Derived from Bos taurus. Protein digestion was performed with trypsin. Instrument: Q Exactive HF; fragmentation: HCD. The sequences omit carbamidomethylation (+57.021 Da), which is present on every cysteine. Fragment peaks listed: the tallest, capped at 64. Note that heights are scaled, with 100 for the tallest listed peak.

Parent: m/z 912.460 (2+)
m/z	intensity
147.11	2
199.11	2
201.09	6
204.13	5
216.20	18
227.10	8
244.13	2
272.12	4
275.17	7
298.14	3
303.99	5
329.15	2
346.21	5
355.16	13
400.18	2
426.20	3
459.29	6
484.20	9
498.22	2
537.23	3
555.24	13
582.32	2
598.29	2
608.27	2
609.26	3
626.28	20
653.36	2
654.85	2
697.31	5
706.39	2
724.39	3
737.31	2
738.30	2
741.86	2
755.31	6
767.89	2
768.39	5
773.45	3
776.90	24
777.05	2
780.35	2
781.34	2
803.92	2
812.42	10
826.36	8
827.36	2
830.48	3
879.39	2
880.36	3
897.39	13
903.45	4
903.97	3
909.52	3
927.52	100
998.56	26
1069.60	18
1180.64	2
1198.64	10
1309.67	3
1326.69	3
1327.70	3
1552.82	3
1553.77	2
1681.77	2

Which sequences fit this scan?
1. AEAPEQEAAPGGTGVLAAGK - confident, 99%

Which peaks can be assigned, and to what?
147.11 y1 +K, 204.13 y2 +G, 275.17 y3 +A, 346.21 y4 +A, 459.29 y5 +L, 773.45 y9, 830.48 y10 +G, 927.52 y11 +P, 998.56 y12 +A, 1069.60 y13 +A, 1198.64 y14 +E, 1326.69 y15 +Q, 776.90 y17²⁺ +PE, 812.42 y18²⁺ +A, 201.09 b2 +AE, 272.12 b3 +A, 498.22 b5 +PE, 626.28 b6 +Q, 755.31 b7 +E, 826.36 b8 +A, 897.39 b9 +A, 909.52 y11-H2O, 1180.64 y14-H2O, 1309.67 y15-NH3, 654.85 y15-H2O²⁺, 767.89 y17-H2O²⁺, 768.39 y17-NH3²⁺, 608.27 b6-H2O, 609.26 b6-NH3, 737.31 b7-H2O, 738.30 b7-NH3, 879.39 b9-H2O, 880.36 b9-NH3, 244.13 a3, 903.45 p-H2O²⁺, 199.11 int. PE-CO, 227.10 int. PE, 298.14 int. EAP, 329.15 int. QEA, 355.16 int. PEQ, 400.18 int. QEAA, 426.20 int. APEQ, 484.20 int. PEQE, 555.24 int. PEQEA, 1327.70 y15+i

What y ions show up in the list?
y1, y2, y3, y4, y5, y9, y10, y11, y12, y13, y14, y15, y17 and y18.

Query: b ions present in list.
b2, b3, b5, b6, b7, b8 and b9.

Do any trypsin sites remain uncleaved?
Zero missed sites.